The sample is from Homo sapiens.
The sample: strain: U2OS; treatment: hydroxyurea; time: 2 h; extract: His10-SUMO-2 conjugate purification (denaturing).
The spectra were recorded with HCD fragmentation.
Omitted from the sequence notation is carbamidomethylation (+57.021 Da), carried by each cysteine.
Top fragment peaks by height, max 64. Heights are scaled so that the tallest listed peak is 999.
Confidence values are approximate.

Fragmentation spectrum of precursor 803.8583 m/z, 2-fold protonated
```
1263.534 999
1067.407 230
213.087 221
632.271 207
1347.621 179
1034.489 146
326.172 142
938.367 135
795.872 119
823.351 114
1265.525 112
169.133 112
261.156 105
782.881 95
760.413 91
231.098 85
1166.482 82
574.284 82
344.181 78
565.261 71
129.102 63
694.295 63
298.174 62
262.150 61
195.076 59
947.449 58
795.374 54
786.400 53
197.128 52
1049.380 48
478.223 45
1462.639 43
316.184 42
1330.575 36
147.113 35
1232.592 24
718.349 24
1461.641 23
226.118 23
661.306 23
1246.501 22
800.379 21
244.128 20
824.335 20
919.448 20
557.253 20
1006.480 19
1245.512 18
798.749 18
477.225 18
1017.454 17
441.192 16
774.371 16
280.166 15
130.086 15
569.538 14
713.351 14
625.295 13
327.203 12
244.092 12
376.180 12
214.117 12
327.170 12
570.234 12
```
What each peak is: 169.133 -> int PV-28, 197.128 -> int PV, 213.087 -> b2-18, 231.098 -> b2, 262.150 -> y2, 316.184 -> a3, 326.172 -> b3-18, 344.181 -> b3, 478.223 -> y4, 565.261 -> y5, 632.271 -> y11(2+), 694.295 -> y6, 823.351 -> y7, 938.367 -> y8, 1067.407 -> y9, 1166.482 -> y10, 1245.512 -> y11-18, 1246.501 -> y11-17, 1263.534 -> y11
Peptide: (ac)-STLPVEDEESSESR (prob. 0.99)
Modified residues: acetylation on the N-terminus
Share of listed intensity explained: 59%
Protein: General transcription factor II-I (GTF2I, P78347)
Residues: 7-20
Neutral mass: 1605.702 Da
Stretches of unproven order: S1-T2, S11-E12, S13-R14